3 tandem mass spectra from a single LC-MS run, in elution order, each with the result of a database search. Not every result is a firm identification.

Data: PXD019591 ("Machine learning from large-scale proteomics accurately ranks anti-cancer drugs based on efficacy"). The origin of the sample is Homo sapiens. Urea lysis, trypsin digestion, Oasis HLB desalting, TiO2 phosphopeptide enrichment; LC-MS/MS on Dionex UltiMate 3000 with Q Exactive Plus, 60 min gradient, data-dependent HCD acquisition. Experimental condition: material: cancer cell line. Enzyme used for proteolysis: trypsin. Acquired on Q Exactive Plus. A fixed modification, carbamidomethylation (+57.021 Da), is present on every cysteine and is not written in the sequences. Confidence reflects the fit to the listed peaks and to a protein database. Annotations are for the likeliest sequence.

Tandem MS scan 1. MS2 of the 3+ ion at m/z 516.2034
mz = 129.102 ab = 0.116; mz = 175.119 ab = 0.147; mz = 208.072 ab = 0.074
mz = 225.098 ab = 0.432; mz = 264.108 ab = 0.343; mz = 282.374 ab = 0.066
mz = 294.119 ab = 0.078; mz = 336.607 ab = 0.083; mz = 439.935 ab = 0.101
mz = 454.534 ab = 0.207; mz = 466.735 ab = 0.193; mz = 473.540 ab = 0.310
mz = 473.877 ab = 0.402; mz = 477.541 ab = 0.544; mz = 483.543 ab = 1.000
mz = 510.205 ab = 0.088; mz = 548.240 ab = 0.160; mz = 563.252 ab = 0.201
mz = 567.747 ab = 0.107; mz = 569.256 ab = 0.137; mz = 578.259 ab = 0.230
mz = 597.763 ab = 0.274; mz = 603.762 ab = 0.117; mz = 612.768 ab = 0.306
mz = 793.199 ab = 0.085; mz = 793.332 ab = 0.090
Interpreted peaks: no ion series assigned
Proposed peptides: not identified

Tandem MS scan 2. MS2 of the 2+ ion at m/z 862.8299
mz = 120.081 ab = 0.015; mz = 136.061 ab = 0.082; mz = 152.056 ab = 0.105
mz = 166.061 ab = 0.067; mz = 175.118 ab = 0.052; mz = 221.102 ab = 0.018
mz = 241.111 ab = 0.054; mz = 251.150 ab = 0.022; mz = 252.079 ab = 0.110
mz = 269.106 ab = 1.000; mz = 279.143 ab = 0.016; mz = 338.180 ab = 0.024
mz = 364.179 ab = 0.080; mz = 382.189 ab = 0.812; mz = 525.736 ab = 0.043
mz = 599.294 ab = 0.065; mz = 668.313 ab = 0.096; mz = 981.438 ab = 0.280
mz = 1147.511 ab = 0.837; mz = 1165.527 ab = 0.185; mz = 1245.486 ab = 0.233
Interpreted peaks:
* 175.12 = y1 +R
* 338.18 = y2 +Y
* 599.29 = y4 +NF
* 269.11 = b2 +MH
* 382.19 = b3 +L
* 668.31 = y5-H3PO4
* 981.44 = y8-H3PO4
* 1245.49 = y10-H3PO4
* 364.18 = b3-H2O
* 241.11 = a2
* 251.15 = int HL
* 120.08 = imm F
Proposed peptides:
- MHLPS(ph)PTDS(ph)NFYR - probable, 95%
- MHLPS(ph)PT(ph)DSNFYR - unlikely, 5%
Formula: C69H103N19O27P2S | Share of listed intensity explained: 65% | Backbone bonds with an ion: 5 of 12 | Species: Homo sapiens

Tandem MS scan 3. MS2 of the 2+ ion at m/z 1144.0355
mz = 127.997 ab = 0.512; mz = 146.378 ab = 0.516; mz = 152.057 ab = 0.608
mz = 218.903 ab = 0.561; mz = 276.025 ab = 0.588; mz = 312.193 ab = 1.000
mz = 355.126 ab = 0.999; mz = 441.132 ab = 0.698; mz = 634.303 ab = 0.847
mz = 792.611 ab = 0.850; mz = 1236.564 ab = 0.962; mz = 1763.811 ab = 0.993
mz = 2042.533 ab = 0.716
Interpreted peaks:
* 634.30 = y5
* 1236.56 = y11
* 312.19 = b3 +TPL
Proposed peptides:
- TPLLSSLS(ph)ATSNNSTVACIDR - unlikely, 25%
- TPLLSS(ph)LSATSNNSTVACIDR - unlikely, 15%
- TPLLS(ph)SLSATSNNSTVACIDR - unlikely, 10%